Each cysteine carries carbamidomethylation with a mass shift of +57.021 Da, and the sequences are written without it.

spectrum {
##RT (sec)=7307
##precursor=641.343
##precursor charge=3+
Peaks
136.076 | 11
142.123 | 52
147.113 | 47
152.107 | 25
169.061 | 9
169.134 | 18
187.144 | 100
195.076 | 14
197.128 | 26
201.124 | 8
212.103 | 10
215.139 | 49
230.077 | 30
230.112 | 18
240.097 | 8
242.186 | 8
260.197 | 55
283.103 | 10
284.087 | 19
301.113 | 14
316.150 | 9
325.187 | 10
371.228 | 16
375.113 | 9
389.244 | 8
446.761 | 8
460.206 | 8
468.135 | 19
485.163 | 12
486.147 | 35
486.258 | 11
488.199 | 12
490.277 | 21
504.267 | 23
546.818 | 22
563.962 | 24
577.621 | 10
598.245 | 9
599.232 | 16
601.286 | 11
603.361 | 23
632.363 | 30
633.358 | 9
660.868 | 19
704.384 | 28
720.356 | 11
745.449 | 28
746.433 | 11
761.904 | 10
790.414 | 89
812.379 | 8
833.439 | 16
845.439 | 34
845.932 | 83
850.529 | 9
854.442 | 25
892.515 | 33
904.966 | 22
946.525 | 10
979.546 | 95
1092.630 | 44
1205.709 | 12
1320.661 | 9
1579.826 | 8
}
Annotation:
a2 187.144
y8 979.546
y14++ 790.414
y15-NH3++ 845.932
y2 260.197
b2 215.139
y1 147.113
y9 1092.630
y15-H2O++ 845.439
y7 892.515
y5 632.363
y12++ 704.384
y6 745.449
b2-H2O 197.128
y15++ 854.442
y10++ 603.361
y4 504.267
y16++ 904.966
y9++ 546.818
y8++ 490.277
y11++ 660.868
int(TQ) 230.112
y3-H2O 371.228
int(QGD) 301.113
y10 1205.709
y4-H2O 486.258
b3-H2O 325.187
y13++ 761.904
int(TQ-H2O) 212.103
int(GDSD) 375.113
int(SDL) 316.150
b8-H2O 812.379
y14 1579.826
y2-H2O 242.186
int(LS) 201.124
y7++ 446.761
Rank 1: LTQGDSDLLSFLKDEIK - 99%
Modifications: none
Chemical formula: C85H140N20O30
Monoisotopic mass: 1921.0044 Da
Bonds covered: 15 of 16
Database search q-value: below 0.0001
From protein: Complement component 1 Q subcomponent-binding protein, mitochondrial (NEMVEDRAFT_v1g236681, A7RVJ1)
Protein's organism: Nematostella vectensis
Observed mass: 1921.007 Da

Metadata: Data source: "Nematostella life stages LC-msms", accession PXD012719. Biological source: Nematostella vectensis. The proteins were cleaved with trypsin. The fragmentation method was HCD, and the measurements were made on Q Exactive.